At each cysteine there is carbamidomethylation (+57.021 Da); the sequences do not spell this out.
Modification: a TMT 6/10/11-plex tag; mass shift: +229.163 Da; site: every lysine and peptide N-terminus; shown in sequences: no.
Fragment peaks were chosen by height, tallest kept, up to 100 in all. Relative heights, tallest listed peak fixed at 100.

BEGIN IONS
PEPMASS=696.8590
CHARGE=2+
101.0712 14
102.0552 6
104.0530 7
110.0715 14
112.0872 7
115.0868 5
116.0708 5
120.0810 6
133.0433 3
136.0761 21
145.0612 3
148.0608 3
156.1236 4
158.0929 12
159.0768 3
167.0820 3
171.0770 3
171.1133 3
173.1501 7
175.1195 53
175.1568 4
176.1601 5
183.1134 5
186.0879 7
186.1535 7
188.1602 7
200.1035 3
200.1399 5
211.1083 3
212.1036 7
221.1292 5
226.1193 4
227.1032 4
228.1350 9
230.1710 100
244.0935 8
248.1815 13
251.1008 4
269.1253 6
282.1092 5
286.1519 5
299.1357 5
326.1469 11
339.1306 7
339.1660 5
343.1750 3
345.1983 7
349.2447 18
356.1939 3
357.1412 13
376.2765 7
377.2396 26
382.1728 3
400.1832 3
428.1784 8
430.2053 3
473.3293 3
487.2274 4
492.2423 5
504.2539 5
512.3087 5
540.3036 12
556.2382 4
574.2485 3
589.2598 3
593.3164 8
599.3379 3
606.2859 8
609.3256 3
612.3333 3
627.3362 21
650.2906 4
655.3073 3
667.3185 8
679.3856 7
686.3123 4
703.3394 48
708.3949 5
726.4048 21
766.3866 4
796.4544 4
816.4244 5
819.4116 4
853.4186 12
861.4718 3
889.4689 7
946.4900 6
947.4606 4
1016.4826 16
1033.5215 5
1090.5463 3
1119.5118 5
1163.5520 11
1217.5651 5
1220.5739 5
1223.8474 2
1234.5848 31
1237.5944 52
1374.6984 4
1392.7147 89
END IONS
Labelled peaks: whole tag at 230.1710, precursor at 1392.7147, y1 at 175.1195, b1 at 377.2396, imm Y at 136.0761, b4 at 726.4048, b3 at 627.3362, a1 at 349.2447, y9 at 1016.4826, imm Q at 101.0712, y1-NH3 at 158.0929, y8 at 853.4186, b2 at 540.3036, y6 at 667.3185, b5 at 889.4689, imm R-NH3 at 112.0872, b6 at 946.4900, imm F at 120.0810, y2-NH3 at 286.1519, y5 at 504.2539, b7 at 1033.5215, a2 at 512.3087, b4-H2O at 708.3949, y7 at 766.3866, y6-NH3 at 650.2906, y5-NH3 at 487.2274, b8 at 1090.5463, b3-H2O at 609.3256, a3 at 599.3379, y3-NH3 at 343.1750, a5 at 861.4718, y4-NH3 at 430.2053
Sequence: FYSVYGSGQR
Certainty: 99%
Runners-up: none close
Mods: only the fixed ones; Calculated monoisotopic mass: 1391.7037 Da; Error: -0.1 ppm; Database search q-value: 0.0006; Taxon: Homo sapiens

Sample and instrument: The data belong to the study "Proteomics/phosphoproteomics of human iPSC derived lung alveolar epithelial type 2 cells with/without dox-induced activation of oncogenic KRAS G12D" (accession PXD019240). Species of origin: Homo sapiens. The digesting enzyme was trypsin. Spectrometer: Q Exactive HF-X. The software merged each recognised isotope cluster into one peak at charge 1.